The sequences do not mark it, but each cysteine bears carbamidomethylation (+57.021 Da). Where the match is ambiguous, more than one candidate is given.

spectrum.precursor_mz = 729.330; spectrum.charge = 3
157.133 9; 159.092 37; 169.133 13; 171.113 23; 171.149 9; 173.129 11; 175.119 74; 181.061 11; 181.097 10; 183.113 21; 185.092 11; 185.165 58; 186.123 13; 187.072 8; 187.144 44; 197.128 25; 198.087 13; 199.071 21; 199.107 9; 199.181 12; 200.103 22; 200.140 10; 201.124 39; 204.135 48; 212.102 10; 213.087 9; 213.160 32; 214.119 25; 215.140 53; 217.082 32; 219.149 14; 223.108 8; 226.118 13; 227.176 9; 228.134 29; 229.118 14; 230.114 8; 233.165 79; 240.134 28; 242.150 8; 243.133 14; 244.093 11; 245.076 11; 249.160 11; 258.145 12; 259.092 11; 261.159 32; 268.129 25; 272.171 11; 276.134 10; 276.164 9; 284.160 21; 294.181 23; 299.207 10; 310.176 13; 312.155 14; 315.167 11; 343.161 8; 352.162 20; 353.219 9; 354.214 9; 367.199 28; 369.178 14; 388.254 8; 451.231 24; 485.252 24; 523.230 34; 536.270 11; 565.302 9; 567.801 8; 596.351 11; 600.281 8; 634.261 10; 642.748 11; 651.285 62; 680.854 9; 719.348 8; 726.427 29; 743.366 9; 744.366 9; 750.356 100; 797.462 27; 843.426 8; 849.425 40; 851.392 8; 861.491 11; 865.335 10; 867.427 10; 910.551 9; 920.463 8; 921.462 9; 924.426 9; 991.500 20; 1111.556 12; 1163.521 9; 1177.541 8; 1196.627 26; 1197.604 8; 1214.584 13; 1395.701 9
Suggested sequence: TLFQACTDEEAAVVQSCTR - 0.90
Formula: C89H144N26O34S2; Matched intensity: 27%; Protein: Dynein axonemal assembly factor 5 (DNAAF5, Q86Y56); Species: Homo sapiens
Peak assignments: {"175.119": "y1+", "276.164": "y2+", "523.230": "y4+", "651.285": "y5+", "750.356": "y6+", "849.425": "y7+", "920.463": "y8+", "991.500": "y9+", "215.140": "b2+", "634.261": "y5-NH3+", "197.128": "b2-H2O+", "187.144": "a2+", "242.150": "int(AAV)", "315.167": "int(VQS)", "921.462": "y8+ iso1"}

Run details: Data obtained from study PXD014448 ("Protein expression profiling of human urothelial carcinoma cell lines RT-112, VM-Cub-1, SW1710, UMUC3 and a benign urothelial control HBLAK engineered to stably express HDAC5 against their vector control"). Origin (species): Homo sapiens. The digestion used trypsin. How were the spectra acquired? On Q Exactive, using HCD.